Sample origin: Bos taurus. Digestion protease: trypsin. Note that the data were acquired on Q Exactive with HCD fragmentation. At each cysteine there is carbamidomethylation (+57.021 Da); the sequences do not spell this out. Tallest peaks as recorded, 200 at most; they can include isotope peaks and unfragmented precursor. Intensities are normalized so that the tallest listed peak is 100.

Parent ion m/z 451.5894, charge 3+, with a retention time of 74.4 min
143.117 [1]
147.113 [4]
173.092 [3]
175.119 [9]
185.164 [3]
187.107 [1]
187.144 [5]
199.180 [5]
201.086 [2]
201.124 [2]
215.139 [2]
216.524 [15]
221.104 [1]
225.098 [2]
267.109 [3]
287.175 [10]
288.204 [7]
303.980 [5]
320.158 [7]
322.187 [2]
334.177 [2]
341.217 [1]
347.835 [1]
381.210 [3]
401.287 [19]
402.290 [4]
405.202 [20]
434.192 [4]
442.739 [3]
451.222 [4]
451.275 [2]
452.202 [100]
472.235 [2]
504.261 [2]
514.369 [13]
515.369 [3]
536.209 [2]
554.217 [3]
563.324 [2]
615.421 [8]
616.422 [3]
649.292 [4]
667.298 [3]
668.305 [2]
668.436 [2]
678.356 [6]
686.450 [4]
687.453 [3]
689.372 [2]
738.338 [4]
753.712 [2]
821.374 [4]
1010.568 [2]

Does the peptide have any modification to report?
No reportable modification.

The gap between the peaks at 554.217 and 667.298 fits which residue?
Delta = 113.081; match: leucine or isoleucine (L/I) (residue mass 113.084).

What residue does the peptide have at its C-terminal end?
Arginine, written R.

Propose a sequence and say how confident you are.
AEEHSIATLLLR
Estimated probability: 99%
Other possibilities: nothing close

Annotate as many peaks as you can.
a2 173.09, y1 175.12, TL-CO internal 187.14, b2 201.09, SI internal 201.12, TL internal 215.14, HS internal 225.10, EH internal 267.11, y2 288.20, y3 401.29, y3 isotope 402.29, y4 514.37, y4 isotope 515.37, b5-H2O 536.21, b5 554.22, y5 615.42, y5 isotope 616.42, b6-H2O 649.29, b6 667.30, y6-H2O 668.44, y6 686.45, y6 isotope 687.45, b7 738.34, b8-H2O 821.37

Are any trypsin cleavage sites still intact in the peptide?
No missed sites.

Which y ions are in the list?
y1, y2, y3, y4, y5 and y6.

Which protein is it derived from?
NudC domain-containing protein 1 (NUDCD1, A0A3Q1N2D0), residues 244 to 255.

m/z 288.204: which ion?
The m/z 288.204 peak is y2, meaning the last 2 residues (LR), charge 1+.